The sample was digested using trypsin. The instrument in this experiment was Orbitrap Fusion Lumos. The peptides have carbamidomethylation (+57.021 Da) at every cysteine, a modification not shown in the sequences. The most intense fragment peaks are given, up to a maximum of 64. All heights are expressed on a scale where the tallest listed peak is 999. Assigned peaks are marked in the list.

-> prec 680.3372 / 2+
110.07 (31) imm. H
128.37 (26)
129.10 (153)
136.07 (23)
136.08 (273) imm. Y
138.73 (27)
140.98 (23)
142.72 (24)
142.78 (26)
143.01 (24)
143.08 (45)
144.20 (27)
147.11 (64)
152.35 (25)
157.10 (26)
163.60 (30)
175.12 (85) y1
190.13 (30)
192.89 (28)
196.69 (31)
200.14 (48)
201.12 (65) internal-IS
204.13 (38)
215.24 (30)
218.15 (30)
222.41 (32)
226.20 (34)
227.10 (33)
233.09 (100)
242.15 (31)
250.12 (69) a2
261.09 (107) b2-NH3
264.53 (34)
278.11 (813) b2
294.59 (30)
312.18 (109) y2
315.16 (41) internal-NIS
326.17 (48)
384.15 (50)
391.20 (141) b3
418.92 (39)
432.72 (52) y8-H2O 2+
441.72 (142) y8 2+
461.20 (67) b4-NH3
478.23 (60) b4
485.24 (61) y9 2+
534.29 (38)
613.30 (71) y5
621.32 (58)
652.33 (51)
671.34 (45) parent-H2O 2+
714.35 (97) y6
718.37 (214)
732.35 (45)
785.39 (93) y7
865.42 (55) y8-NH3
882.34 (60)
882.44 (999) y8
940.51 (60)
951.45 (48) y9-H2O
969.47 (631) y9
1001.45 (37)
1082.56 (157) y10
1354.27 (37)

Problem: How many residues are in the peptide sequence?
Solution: The peptide has 12 residues.

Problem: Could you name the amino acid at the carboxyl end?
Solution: Arginine [R].

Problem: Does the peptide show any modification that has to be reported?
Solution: None.

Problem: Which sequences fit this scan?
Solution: {"YNISPATATEHR": "confident, 99%"}

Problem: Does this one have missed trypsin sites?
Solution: None were missed.

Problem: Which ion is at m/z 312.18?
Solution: m/z 312.18 is due to y2, that is, the last 2 residues (HR), charge 1+.